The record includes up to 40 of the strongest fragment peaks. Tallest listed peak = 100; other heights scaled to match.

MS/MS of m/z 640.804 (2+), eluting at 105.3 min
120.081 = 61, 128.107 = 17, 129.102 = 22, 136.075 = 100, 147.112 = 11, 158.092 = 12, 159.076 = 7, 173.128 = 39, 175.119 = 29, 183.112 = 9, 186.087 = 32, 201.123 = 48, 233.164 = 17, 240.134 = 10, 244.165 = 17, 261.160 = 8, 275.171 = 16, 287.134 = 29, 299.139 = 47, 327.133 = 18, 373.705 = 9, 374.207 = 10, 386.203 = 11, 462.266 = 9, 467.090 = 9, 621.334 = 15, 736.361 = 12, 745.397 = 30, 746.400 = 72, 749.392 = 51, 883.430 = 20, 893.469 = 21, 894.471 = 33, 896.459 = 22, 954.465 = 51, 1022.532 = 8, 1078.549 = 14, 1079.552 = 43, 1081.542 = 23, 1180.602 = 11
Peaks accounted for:
y1: 175.12
y5: 621.33
y6: 736.36
y7: 883.43
y8: 954.47
b2: 327.13
y1-17: 158.09
a2: 299.14
Imm-F: 120.08
Imm-Y: 136.08
Peptide: YYAFDEAFVR
Posterior probability: 99%
Alternatives: none
Chemical formula: C62H81N13O17
Monoisotopic mass: 1279.5873 Da
Bond coverage: 5 of 9
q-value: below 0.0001
Protein match: Acidic fibroblast growth factor intracellular-binding protein (FIBP, O43427)
Taxon: Homo sapiens
Order not fixed by the main ion series: E6-V9

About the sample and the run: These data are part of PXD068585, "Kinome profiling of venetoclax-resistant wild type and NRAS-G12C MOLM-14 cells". The sample was prepared from Homo sapiens. Experimental condition: strain: MOLM-14; material: cells; genotype: NRAS G12C; extract: multiplexed kinase inhibitor bead enrichment. Cleavage enzyme: trypsin. Setup: Q Exactive HF, HCD.